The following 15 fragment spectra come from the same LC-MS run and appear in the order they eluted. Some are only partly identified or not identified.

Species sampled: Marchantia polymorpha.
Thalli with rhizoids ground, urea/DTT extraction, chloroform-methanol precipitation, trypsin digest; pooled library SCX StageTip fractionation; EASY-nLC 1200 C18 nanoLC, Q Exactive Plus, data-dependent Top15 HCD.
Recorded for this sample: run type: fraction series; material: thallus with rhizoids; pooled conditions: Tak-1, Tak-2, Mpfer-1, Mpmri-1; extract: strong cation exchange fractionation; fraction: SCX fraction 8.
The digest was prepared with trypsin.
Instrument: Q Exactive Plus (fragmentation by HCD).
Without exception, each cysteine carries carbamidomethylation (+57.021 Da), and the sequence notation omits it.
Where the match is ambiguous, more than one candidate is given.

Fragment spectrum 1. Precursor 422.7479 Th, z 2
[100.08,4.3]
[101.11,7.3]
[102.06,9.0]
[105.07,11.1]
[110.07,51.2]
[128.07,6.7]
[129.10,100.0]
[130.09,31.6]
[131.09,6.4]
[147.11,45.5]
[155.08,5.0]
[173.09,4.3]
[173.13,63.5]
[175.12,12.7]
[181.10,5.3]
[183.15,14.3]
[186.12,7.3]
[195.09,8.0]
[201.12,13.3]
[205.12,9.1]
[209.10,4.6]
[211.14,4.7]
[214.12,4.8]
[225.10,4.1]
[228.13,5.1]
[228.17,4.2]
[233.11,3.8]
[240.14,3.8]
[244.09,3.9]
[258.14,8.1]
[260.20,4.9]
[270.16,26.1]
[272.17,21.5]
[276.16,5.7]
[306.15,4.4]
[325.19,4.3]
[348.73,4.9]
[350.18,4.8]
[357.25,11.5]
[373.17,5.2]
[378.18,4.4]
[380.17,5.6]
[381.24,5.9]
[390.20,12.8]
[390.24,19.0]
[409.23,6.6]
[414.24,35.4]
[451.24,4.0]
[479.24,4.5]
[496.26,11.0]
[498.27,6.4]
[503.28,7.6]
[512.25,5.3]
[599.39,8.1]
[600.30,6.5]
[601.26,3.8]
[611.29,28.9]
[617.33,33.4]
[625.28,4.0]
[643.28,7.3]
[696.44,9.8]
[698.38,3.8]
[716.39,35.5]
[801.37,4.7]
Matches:
  KVNINQ[+0.9840]K, probability 99%
Peak identities:
a1 101.11
y1-18 129.10
y1-17 130.09
y1 147.11
b2-17 211.14
b2 228.17
y2-18 258.14
y2 276.16
b3-17 325.19
y6-17(2+) 350.18
y3-17 373.17
y3 390.20
p-17(2+) 414.24
y4 503.28
y5-17 600.30
y5 617.33
b6 698.38
y6 716.39

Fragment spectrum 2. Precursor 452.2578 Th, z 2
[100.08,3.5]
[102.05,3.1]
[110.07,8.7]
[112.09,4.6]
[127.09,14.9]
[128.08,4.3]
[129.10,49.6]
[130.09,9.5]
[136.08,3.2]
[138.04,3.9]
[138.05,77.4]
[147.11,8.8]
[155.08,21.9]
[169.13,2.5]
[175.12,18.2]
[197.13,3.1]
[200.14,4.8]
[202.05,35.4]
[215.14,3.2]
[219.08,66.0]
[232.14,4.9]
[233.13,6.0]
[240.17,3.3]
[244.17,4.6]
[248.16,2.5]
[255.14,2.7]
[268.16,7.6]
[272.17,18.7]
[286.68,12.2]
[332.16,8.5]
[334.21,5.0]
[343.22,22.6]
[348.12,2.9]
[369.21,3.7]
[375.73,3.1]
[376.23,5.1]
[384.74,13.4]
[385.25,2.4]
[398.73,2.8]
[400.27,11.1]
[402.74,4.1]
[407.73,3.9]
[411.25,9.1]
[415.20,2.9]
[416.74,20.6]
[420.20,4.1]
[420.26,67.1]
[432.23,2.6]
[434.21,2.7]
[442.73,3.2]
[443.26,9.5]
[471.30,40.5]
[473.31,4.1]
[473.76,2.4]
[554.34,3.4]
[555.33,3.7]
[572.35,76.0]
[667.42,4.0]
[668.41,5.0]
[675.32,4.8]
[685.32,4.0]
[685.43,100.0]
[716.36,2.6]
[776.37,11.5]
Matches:
  AM[+15.9949]LTAKPR, probability 99%
Peak identities:
imm. R-17 112.09
b2-64 155.08
y1 175.12
int. LT-18 197.13
int. AK 200.14
int. LT 215.14
b2 219.08
y2-17 255.14
b3-64 268.16
y2 272.17
y5(2+) 286.68
b3 332.16
y6-18(2+) 334.21
y6(2+) 343.22
b4-64 369.21
y7-64(2+) 384.74
y3 400.27
y7-18(2+) 407.73
b4-18 415.20
y7(2+) 416.74
p-64(2+) 420.26
p-18(2+) 443.26
y4 471.30
y5-18 554.34
y5-17 555.33
y5 572.35
y6-18 667.42
y6-17 668.41
y6 685.43

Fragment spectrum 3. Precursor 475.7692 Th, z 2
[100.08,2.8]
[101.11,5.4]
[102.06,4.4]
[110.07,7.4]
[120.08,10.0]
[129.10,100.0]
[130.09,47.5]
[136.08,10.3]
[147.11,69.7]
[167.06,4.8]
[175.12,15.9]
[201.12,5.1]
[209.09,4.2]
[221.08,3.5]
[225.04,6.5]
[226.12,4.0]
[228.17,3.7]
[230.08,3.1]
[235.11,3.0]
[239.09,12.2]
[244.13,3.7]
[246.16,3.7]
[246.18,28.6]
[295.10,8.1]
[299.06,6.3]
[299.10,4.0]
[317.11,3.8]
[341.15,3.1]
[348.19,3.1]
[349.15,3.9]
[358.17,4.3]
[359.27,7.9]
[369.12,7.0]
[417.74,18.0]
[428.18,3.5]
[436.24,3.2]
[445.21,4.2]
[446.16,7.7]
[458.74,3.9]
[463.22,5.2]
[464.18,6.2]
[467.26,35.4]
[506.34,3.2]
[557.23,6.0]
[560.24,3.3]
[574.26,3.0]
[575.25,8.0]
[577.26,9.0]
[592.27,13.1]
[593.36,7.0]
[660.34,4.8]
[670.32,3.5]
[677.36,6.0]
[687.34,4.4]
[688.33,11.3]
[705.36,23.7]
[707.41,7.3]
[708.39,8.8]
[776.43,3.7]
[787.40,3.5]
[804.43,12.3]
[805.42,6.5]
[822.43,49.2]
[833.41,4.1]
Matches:
  KN[+0.9840]NSFLVK, probability 90%
  KNN[+0.9840]SFLVK, probability 10%
Positional isomers that this scan does not fully resolve.
Peak identities (top candidate):
a1 101.11
imm. F 120.08
y1-18 129.10
y1-17 130.09
y1 147.11
b2-18 226.12
y2-18 228.17
int. N[+0.9840]N 230.08
int. SF 235.11
b2 244.13
y2 246.18
int. N[+0.9840]NS-18 299.10
int. N[+0.9840]NS 317.11
b3-17 341.15
int. SFL 348.19
int. NSF 349.15
b3 358.17
y3 359.27
b4-17 428.18
b4 445.21
int. N[+0.9840]NSF 464.18
p-17(2+) 467.26
y4 506.34
b5-18 574.26
b5-17 575.25
b5 592.27
y5 593.36
b6-18 687.34
b6-17 688.33
b6 705.36
y6 707.41
a7 776.43
b7-17 787.40
b7 804.43
y7-17 805.42
y7 822.43

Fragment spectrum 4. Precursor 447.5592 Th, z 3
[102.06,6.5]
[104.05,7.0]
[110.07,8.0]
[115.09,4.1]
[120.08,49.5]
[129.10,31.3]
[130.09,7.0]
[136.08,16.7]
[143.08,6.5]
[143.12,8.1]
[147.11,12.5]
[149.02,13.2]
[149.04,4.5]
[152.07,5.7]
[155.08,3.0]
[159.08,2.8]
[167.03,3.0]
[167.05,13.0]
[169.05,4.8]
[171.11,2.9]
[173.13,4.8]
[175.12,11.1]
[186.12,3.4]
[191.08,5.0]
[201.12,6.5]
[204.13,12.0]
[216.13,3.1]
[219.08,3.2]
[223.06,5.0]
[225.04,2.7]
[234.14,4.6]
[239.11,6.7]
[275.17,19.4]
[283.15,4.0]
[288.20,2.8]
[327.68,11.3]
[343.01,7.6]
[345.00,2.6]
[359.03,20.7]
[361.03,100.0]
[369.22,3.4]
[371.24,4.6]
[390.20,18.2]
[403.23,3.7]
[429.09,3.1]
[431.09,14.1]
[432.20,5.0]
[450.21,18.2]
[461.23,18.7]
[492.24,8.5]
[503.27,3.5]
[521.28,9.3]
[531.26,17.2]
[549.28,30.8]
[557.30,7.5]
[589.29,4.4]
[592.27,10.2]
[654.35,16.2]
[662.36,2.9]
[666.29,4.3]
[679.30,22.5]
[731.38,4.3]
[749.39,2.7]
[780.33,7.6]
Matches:
  HTGPGVLSMAN[+0.9840]AGK, probability 99%
Peak identities:
imm. M 104.05
imm. H 110.07
y1-18 129.10
y1-17 130.09
y1 147.11
y2-18 186.12
y2 204.13
b2 239.11
y3 275.17
y4 390.20
b5-18 432.20
b5 450.21
y5 461.23
a6 521.28
b6-18 531.26
b6 549.28
y6 592.27
b7 662.36
y7 679.30
b8-18 731.38
b8 749.39

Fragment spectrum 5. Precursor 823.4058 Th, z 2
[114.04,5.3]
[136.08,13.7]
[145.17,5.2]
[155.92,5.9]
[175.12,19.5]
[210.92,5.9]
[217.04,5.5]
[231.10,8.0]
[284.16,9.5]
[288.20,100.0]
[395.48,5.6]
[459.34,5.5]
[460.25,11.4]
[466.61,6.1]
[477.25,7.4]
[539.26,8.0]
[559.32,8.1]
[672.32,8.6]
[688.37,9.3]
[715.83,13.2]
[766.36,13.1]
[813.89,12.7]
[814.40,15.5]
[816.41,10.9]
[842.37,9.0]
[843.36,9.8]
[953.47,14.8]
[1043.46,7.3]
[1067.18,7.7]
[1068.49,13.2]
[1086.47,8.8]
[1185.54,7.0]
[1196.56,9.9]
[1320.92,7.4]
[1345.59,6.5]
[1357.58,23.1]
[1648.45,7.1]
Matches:
  ITSFQDHQEVGDIR as its M+1 isotope, probability 99%
Peak identities:
y1 175.12
b3-18 284.16
y2 288.20
y4 460.25
y8(2+) 477.25
y5 559.32
y11(2+) 672.32
y6 688.37
y12(2+) 715.83
y13(2+) 766.36
p-18(2+) 813.89
p-17(2+) 814.40
y7 816.41
y8 953.47
y9 1068.49
b9 1086.47
b10 1185.54
y10 1196.56
b12 1357.58

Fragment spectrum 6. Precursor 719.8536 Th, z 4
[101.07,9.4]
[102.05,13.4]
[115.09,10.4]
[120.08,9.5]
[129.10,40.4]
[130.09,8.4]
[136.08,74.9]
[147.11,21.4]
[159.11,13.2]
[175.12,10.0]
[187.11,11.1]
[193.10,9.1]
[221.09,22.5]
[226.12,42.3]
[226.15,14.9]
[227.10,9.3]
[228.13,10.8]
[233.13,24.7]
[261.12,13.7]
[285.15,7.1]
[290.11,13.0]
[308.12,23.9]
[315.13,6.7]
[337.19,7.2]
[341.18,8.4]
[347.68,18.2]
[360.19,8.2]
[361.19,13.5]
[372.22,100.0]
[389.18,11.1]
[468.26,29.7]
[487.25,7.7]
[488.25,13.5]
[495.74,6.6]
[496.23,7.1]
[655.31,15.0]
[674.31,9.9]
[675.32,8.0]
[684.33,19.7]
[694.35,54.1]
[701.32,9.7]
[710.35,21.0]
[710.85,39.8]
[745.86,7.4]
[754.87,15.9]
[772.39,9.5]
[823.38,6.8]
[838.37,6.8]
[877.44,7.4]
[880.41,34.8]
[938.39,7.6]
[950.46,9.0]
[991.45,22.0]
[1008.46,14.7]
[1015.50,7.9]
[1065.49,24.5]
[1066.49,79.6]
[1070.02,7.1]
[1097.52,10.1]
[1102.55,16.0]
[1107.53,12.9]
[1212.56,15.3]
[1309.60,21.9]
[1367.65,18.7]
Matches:
  YGSVSGSVSSKPFPQPYVQGEPEPSHK as its M+1 isotope, probability 90%
Peak identities:
imm. Q 101.07
imm. E 102.05
imm. F 120.08
y1-18 129.10
y1-17 130.09
imm. Y 136.08
y1 147.11
int. SV-28 159.11
int. SV 187.11
a2 193.10
b2 221.09
y4-17(2+) 226.12
int. KP 226.15
int. EP 227.10
int. VQ 228.13
int. PY-28 233.13
int. PY 261.12
int. VQG 285.15
b3-18 290.11
b3 308.12
int. QGE 315.13
y6(2+) 347.68
int. PYV 360.19
b4-18 389.18
y4 468.26
y9-18(2+) 495.74
y9-18(2+) 13C 496.23
int. PYVQGE 674.31
y12-18(2+) 675.32
y12(2+) 684.33
y6 694.35
b15-18(2+) 745.86
b15(2+) 754.87
y7 823.38
y8 880.41
y9-17 991.45
y9 1008.46
y19(2+) 1070.02
y10 1107.53
y12 1367.65

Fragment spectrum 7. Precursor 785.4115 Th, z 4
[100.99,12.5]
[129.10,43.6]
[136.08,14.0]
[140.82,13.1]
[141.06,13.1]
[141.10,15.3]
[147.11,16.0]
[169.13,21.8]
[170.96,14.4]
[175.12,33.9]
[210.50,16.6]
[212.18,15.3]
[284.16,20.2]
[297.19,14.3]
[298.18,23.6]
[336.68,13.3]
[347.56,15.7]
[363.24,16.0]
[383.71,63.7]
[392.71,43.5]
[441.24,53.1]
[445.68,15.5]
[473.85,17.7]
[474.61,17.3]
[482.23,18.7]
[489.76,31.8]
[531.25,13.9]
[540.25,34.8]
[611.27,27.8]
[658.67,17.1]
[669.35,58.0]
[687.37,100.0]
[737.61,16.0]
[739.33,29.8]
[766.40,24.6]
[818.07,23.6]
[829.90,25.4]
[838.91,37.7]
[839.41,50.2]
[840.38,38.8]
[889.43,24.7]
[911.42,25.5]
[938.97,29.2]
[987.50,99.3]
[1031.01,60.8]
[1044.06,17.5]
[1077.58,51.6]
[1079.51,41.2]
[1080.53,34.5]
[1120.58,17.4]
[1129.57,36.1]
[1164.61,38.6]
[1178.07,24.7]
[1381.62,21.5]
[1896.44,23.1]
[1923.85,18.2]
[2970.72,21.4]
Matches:
  KGLTDATPPPVSPVTPAKAETPAATQEGSYR as its M+1 isotope, probability 99%
Peak identities:
imm. Y 136.08
b3-18(2+) 141.10
y1 175.12
int. PAK 297.19
int. PVT 298.18
b8-18(2+) 383.71
b8(2+) 392.71
b9(2+) 441.24
y4 482.23
b10(2+) 489.76
y10-18(2+) 531.25
y10(2+) 540.25
y5 611.27
y19(3+) 658.67
b7-18 669.35
b7 687.37
y6 739.33
b8-18 766.40
y16-18(2+) 829.90
y16(2+) 838.91
y16(2+) 13C 839.41
y7 840.38
y17(2+) 889.43
y8 911.42
y18(2+) 938.97
y19(2+) 987.50
y20(2+) 1031.01
b11 1077.58
y10 1079.51
y21(2+) 1080.53
y22-17(2+) 1120.58
b12 1164.61

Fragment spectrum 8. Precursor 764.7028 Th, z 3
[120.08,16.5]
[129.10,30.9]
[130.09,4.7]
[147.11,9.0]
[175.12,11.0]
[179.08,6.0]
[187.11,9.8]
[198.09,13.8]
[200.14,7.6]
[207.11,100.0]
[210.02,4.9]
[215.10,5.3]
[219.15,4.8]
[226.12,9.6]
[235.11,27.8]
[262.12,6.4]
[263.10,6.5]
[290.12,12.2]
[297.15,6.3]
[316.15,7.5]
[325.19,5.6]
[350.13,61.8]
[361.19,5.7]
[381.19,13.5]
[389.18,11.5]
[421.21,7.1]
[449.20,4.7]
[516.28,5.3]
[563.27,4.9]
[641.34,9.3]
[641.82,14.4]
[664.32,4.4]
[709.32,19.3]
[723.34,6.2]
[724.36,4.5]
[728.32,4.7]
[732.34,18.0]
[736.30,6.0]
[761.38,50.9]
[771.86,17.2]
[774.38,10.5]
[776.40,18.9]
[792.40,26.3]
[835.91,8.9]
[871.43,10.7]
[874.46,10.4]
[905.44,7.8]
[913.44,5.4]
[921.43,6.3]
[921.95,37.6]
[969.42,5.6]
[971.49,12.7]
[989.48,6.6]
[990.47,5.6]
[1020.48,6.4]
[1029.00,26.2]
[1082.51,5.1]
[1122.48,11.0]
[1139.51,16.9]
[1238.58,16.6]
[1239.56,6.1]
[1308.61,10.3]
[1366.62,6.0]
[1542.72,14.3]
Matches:
  SFDVTAKPHGFDDLPTSNSQK as its M+1 isotope, probability 99%
Peak identities:
imm. F 120.08
y1-18 129.10
y1-17 130.09
y1 147.11
int. DV-28 187.11
int. AK 200.14
a2 207.11
int. DV 215.10
b2 235.11
int. FD 263.10
int. DVT 316.15
b3 350.13
y7(2+) 381.19
a4 421.21
b4 449.20
y5 563.27
y6 664.32
b13(2+) 709.32
y13(2+) 723.34
y7 761.38
y14(2+) 771.86
y15(2+) 835.91
y16(2+) 871.43
y8 874.46
y17-17(2+) 913.44
y17(2+) 921.95
y18(2+) 971.49
y9 989.48
y19-17(2+) 1020.48
y19(2+) 1029.00
y12 1308.61
y14 1542.72

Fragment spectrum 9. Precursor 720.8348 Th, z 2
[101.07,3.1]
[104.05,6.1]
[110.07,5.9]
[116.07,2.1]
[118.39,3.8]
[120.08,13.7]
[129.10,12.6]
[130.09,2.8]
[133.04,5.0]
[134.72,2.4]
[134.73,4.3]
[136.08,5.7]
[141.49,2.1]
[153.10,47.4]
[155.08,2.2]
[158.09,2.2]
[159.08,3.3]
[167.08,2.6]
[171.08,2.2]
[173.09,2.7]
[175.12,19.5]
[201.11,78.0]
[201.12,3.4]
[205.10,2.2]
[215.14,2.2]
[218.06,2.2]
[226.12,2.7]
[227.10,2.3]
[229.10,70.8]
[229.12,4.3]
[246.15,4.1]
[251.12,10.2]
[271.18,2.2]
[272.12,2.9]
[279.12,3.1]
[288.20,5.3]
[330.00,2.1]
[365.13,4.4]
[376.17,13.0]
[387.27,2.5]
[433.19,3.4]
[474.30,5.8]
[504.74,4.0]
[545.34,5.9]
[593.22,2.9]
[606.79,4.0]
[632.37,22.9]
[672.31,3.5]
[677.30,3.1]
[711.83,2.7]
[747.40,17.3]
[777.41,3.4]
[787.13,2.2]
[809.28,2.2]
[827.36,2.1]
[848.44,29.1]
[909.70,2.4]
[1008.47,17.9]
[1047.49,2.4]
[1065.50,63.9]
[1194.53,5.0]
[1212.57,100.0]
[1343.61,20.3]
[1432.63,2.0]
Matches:
  PMFGCTDSASVLR, probability 99%
Peak identities:
imm. M 104.05
imm. F 120.08
imm. C(cam) 133.04
y1-17 158.09
int. SA 159.08
y1 175.12
a2 201.11
int. FG 205.10
int. GC 218.06
b2 229.10
int. MF-28 251.12
y2-17 271.18
int. MF 279.12
y2 288.20
int. FGC 365.13
b3 376.17
y3 387.27
b4 433.19
y4 474.30
y9(2+) 504.74
y5 545.34
b5 593.22
y11(2+) 606.79
y6 632.37
y12(2+) 672.31
p-18(2+) 711.83
y7 747.40
b7 809.28
y8 848.44
y9 1008.47
y10-18 1047.49
y10 1065.50
y11 1212.57
y12 1343.61

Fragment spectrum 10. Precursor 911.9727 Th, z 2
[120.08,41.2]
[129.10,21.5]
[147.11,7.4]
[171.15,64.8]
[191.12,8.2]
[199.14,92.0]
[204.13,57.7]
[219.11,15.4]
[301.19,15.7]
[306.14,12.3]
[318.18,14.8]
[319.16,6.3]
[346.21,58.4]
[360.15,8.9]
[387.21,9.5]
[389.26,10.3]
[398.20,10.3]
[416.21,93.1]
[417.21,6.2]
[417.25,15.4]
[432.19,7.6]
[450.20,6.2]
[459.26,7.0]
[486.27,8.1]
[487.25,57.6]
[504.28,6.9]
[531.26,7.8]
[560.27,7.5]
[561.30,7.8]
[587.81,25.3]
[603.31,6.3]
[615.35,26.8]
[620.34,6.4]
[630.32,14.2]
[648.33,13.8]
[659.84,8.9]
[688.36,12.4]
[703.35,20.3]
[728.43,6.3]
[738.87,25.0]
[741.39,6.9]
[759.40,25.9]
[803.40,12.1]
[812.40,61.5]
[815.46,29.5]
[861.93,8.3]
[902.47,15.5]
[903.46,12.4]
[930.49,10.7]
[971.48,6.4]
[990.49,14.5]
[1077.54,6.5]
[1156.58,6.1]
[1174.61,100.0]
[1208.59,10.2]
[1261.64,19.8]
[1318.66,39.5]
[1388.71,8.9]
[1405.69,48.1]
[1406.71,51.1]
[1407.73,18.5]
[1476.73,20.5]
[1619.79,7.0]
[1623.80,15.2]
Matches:
  VVFASGSPFDSLKAPDGK as its M+1 isotope, probability 99%
Peak identities:
imm. F 120.08
y1-18 129.10
y1 147.11
a2 171.15
int. FA-28 191.12
b2 199.14
y2 204.13
int. FA 219.11
int. FAS 306.14
int. VFA 318.18
y3 319.16
b3 346.21
int. PFD 360.15
a4 389.26
y4-18 398.20
y4 416.21
b4 417.25
y5 487.25
b5 504.28
int. PFDSL 560.27
b6 561.30
y11(2+) 587.81
y6 615.35
a7 620.34
b7-18 630.32
b7 648.33
y13(2+) 659.84
int. PFDSLK 688.36
y14(2+) 703.35
y7 728.43
y15(2+) 738.87
y16-18(2+) 803.40
y16(2+) 812.40
y8 815.46
y17(2+) 861.93
p-18(2+) 902.47
y9 930.49
y11 1174.61
y12 1261.64
y13 1318.66
b14-18 1388.71
y14 1405.69
y15 1476.73
y16 1623.80

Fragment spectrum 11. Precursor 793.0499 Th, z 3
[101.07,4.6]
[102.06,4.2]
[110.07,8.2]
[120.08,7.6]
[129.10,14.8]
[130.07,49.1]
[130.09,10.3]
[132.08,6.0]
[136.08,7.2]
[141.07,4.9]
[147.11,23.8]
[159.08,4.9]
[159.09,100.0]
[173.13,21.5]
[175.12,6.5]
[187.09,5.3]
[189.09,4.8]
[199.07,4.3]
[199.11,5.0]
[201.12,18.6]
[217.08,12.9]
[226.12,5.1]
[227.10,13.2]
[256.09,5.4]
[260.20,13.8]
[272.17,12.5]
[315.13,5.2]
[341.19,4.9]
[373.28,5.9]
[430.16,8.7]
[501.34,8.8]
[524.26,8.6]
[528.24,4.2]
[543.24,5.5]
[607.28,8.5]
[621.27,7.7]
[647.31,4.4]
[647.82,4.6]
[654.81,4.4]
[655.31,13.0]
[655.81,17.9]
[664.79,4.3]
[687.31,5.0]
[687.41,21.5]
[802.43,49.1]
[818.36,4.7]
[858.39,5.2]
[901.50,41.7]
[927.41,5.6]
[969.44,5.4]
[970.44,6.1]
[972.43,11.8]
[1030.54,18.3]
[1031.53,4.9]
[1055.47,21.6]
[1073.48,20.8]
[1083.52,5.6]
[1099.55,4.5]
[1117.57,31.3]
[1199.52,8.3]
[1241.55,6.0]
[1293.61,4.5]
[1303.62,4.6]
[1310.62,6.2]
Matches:
  TVWHYGNGGTWSEVDGEQILK as its M+1 isotope, probability 99%
Peak identities:
imm. Q 101.07
imm. E 102.06
imm. H 110.07
y1-18 129.10
y1-17 130.09
imm. Y 136.08
int. GT-18 141.07
y1 147.11
int. GT 159.08
imm. W 159.09
a2 173.13
int. SE-28 189.09
int. SE-18 199.07
b2 201.12
int. SE 217.08
y2 260.20
int. GEQ 315.13
y3 373.28
int. DGEQ 430.16
y4 501.34
b4 524.26
b10-18(2+) 528.24
b11-18(2+) 621.27
b12-18(2+) 664.79
y7 802.43
b7 858.39
y8 901.50
b9 972.43
y9 1030.54
b10-18 1055.47
b10 1073.48
y10-18 1099.55
y10 1117.57
b11-18 1241.55

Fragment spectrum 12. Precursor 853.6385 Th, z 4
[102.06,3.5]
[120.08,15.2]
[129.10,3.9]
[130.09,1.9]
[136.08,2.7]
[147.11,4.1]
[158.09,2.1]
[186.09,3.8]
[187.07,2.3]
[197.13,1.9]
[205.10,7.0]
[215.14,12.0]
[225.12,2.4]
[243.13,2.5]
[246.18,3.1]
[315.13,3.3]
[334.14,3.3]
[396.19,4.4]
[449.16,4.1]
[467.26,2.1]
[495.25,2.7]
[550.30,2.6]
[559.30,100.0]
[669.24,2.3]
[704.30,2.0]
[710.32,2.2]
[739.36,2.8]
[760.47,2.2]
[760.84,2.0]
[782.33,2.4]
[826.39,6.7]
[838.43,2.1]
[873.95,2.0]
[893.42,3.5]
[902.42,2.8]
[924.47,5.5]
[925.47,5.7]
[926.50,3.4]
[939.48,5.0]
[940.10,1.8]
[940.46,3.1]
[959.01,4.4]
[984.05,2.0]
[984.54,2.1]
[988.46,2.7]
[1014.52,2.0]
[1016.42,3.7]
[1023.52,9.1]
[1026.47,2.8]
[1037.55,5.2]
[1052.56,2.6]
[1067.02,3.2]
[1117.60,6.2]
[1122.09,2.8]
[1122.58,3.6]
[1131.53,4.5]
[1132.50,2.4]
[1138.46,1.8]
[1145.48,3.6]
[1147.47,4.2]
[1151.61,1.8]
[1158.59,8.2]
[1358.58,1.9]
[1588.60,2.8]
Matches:
  FGEDGSLDDNVESFLSHEEADPREPLFGSSK as its M+1 isotope, probability 90%
Peak identities:
imm. E 102.06
imm. F 120.08
y1-18 129.10
y1-17 130.09
y1 147.11
int. GE 187.07
b2 205.10
b3 334.14
b4 449.16
y10-18(2+) 550.30
y10(2+) 559.30
y16(2+) 893.42
y24(3+) 902.42
y25(3+) 940.10
y28(3+) 1026.47
y19(2+) 1067.02
y10 1117.60
y20(2+) 1131.53
b21-18(2+) 1138.46
b21(2+) 1147.47

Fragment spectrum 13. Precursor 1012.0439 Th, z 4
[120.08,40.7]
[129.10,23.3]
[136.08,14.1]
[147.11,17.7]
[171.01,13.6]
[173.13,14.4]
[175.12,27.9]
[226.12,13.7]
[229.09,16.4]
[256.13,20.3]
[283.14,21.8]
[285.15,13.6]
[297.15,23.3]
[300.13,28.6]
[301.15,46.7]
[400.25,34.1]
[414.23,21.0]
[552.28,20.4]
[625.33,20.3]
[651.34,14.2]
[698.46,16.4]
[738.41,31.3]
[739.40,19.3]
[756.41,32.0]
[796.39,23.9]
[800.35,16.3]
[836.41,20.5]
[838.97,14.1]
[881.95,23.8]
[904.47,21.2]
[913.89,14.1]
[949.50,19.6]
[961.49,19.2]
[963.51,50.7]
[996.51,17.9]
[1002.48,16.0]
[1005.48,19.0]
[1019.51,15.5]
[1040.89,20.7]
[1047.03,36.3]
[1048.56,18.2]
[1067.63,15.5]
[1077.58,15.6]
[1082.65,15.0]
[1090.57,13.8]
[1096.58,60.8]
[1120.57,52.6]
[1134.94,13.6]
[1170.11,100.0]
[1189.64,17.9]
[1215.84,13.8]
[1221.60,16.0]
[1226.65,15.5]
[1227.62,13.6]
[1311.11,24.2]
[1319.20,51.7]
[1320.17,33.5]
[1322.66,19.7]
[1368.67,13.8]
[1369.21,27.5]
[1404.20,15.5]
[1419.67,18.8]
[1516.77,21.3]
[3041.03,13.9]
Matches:
  NSVIATGLPASPGAAVGQIVFTAEDAEAWHAQGKPTILVR as its M+2 isotope, probability 90%
Peak identities:
imm. F 120.08
y1 175.12
int. PGA 226.12
int. PAS 256.13
b3-18 283.14
int. VGQ 285.15
int. PGAA 297.15
b3 301.15
b4 414.23
b7-18 625.33
y6 698.46
b8-18 738.41
b8-17 739.40
b8 756.41
y15(2+) 838.97
y18(2+) 996.51
y19(2+) 1047.03
y10 1082.65
y32(3+) 1096.58
y20(2+) 1120.57
y21(2+) 1170.11
y22(2+) 1226.65
y24(2+) 1319.20
b31(2+) 1516.77

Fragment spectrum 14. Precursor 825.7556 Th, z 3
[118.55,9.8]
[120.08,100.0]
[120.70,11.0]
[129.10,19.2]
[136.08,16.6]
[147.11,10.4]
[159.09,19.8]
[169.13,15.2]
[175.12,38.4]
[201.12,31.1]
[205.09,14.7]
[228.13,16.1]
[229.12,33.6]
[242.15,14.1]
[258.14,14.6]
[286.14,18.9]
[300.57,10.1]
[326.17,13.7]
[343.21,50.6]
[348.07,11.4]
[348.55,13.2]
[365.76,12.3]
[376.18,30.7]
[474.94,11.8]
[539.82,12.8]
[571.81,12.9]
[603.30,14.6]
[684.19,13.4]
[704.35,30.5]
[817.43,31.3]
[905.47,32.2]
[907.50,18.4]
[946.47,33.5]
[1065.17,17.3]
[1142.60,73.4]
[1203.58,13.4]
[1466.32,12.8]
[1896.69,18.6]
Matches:
  DIFLLYDTFGFPVEITEEVAR as its M+1 isotope, probability 90%
Peak identities:
imm. F 120.08
imm. Y 136.08
y1 175.12
a2 201.12
int. FG 205.09
b2 229.12
int. PVE 326.17
b3 376.18
y10(2+) 571.81
y5 603.30
y6 704.35
y7 817.43
y8 946.47
y10 1142.60

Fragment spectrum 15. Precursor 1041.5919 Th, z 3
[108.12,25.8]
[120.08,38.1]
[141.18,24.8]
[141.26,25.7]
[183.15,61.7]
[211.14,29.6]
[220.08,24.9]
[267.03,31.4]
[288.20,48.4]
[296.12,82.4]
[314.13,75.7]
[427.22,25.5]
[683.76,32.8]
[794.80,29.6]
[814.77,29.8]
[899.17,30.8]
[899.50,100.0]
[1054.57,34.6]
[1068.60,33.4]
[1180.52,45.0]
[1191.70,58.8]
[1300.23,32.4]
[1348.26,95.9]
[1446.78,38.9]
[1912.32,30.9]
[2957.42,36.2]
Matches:
  ESPLPDTPISTVLLVIALHAEAAPLVADLR as its M+1 isotope, probability 60%
Peak identities:
y2 288.20
b3-18 296.12
b3 314.13
b4 427.22
y10 1054.57
y23(2+) 1191.70
y26(2+) 1348.26
y14 1446.78